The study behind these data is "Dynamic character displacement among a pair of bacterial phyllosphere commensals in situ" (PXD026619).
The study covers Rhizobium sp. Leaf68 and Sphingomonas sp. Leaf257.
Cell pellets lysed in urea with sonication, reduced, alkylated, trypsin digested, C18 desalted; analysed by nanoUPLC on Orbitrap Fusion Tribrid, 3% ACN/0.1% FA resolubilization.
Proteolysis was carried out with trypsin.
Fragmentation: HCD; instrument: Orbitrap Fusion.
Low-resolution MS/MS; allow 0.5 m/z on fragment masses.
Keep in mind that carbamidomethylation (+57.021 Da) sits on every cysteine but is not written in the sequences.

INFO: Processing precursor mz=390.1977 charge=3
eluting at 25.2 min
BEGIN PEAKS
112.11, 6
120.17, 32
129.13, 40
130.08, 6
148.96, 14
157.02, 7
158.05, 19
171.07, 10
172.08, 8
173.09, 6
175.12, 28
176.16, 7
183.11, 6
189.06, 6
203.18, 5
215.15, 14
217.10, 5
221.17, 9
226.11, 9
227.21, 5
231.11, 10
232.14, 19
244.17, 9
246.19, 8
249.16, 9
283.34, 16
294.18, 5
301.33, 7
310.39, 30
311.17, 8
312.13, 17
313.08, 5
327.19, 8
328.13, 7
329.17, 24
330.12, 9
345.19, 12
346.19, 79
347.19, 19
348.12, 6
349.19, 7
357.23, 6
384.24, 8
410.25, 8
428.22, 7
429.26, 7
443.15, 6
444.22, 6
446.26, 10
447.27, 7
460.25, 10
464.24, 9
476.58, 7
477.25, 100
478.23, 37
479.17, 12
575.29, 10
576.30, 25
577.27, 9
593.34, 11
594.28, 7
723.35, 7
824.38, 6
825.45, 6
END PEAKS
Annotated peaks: y1 +R (175.12); y2 +G (232.14); y3 +N (346.19); y4 +M (477.25); y5 +V (576.30); y6 +F (723.35); y7 +T (824.38); b2 +TD (217.10); b3 +K (345.19); b4 +T (446.26); b5 +F (593.34); y2-NH3 (215.15); y3-NH3 (329.17); b3-H2O (327.19); b4-H2O (428.22); b5-H2O (575.29); a2 (189.06); y4-NH3 or b8-H2O 2+ (460.25); Imm-F (120.17); y4 isotope (478.23); y5 isotope (577.27)
Candidates, best first:
1. TDKTFVMNGR (prob. 0.99)
Elemental formula: C49H81N15O16S
Theoretical neutral mass: 1167.5706 Da
Explained intensity: 52%
Bonds covered: 8 of 9
Residues the ladder does not order: T1-D2